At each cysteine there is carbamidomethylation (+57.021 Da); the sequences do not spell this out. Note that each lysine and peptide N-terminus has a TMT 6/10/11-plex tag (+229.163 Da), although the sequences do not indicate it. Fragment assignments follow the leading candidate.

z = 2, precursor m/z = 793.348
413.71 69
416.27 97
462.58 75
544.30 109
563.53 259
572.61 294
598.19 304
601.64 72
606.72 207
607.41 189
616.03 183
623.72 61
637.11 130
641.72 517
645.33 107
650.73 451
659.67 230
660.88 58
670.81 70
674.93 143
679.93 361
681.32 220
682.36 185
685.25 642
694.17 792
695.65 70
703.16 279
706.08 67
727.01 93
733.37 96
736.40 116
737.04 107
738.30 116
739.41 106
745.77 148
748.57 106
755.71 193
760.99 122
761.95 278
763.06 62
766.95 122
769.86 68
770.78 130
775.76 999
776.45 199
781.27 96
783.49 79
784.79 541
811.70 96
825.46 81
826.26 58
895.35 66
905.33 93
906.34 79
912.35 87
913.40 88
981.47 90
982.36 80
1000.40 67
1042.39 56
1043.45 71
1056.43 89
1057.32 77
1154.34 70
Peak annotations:
ion	m/z
y10	905.33
y11 +H	1042.39
y13^2 +EQ	650.73
b2 +GE	416.27
b3 +Q	544.30
b4 +H	681.32
b5 +G	738.30
b6 +S	825.46
b7 +S	912.35
b9 +SG	1056.43
b7-NH3	895.35
b8-H2O	981.47
Peptide call: GEQHGSSSGSSSSY
Probability: 99%
PTMs: only the fixed ones
Theoretical neutral mass: 1584.6855 Da
Neutral mass: 1584.681 Da
Specificity: one end was not made by the enzyme

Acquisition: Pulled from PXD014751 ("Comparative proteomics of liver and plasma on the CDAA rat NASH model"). The material is from Rattus norvegicus. Rats were fed a choline-deficient L-amino acid-defined (CDAA) diet with cholesterol to induce NASH or a choline-supplemented (CSAA) control diet, and liver and plasma were profiled by TMT proteomics at 12 weeks to find fibrosis-predictive plasma biomarkers. Healthy and diseased animals were distributed equally across TMT plexes, and the results were integrated with liver RNA-Seq and histology. Recorded for this sample: strain: Han Wistar (RjHan:WI); time: 12 weeks on diet; diet: CDAA and CSAA animals mixed in one TMT plex. The sample was digested using trypsin. Spectra were acquired by CID fragmentation; the instrument was Orbitrap Fusion Lumos. The fragment scans are low resolution (about ±0.5 m/z).